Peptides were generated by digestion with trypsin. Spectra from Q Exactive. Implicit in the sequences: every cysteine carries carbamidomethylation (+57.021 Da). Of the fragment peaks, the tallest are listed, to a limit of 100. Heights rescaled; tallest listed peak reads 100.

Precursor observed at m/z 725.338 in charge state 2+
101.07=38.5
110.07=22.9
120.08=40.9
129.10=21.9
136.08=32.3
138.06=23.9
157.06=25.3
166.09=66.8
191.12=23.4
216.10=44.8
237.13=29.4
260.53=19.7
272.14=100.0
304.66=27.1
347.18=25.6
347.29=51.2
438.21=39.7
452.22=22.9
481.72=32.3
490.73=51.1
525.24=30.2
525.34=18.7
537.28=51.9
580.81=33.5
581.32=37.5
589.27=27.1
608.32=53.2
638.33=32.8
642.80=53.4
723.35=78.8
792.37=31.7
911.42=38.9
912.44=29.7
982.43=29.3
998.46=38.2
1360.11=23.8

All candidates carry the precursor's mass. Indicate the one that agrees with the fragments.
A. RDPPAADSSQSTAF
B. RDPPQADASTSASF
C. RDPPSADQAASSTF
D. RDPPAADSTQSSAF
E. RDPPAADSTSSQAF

Which one? E, RDPPAADSTSSQAF. Looking at matched b and y ions, we get 7 for A, 3 for B, 3 for C, 8 for D and 10 for E.

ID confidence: confident, 99%
Peaks accounted for: b(2) at 272.14; b(7) at 723.35; y(1) at 166.09; b(13)^2+ at 642.80; b(6) at 608.32; b(5) at 537.28; b(10)-H2O^2+ at 490.73; int SQ at 216.10; immonium F at 120.08; b(9) at 911.42; immonium Q at 101.07; b(10) at 998.46; b(8)-H2O at 792.37; y(2) at 237.13; y(4) at 452.22